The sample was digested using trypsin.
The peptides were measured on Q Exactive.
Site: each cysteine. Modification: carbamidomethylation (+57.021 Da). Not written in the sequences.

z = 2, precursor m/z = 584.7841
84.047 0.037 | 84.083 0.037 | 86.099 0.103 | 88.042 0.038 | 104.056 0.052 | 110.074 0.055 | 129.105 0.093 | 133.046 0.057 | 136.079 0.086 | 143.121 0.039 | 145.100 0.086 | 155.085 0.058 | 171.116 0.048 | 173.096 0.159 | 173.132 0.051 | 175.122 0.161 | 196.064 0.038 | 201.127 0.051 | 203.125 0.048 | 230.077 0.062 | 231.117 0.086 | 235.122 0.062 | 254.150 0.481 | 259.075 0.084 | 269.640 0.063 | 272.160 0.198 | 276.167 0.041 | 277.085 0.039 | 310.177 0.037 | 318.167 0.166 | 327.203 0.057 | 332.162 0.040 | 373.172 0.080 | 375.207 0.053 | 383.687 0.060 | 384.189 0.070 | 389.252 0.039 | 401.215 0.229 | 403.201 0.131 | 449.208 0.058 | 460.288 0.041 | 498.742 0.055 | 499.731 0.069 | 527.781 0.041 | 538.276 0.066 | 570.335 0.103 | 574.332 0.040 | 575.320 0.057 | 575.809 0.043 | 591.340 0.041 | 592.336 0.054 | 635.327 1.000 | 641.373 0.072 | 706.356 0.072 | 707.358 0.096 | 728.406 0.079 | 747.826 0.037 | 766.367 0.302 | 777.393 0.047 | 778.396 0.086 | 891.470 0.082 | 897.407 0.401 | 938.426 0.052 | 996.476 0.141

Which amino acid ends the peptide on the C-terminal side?
Arginine, i.e. R.

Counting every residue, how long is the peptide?
Peptide length = 10 residues.

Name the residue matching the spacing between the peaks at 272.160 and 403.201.
The difference is 131.041, which corresponds to methionine (M), residue mass 131.040.

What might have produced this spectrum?
ATVMMPHPER (0.99)

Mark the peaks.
{"84.047": "imm(E-H2O)", "173.132": "int(TV-CO)", "201.127": "int(TV)", "203.125": "int(VM-CO)", "231.117": "int(VM)", "235.122": "int(PH)", "254.150": "b3-H2O", "272.160": "b3", "318.167": "y5 2+", "332.162": "int(TVM)", "375.207": "a4", "383.687": "y6 2+", "384.189": "y3-NH3", "401.215": "y3", "403.201": "b4", "449.208": "y7 2+", "498.742": "y8 2+", "538.276": "y4", "635.327": "y5", "766.367": "y6", "897.407": "y7", "996.476": "y8"}

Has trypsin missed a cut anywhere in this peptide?
The peptide contains none.

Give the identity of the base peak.
Ion y5 is the peak at m/z 635.327: the last 5 residues (PHPER), charge 1+.

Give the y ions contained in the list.
y3, y4, y5, y6, y7 and y8.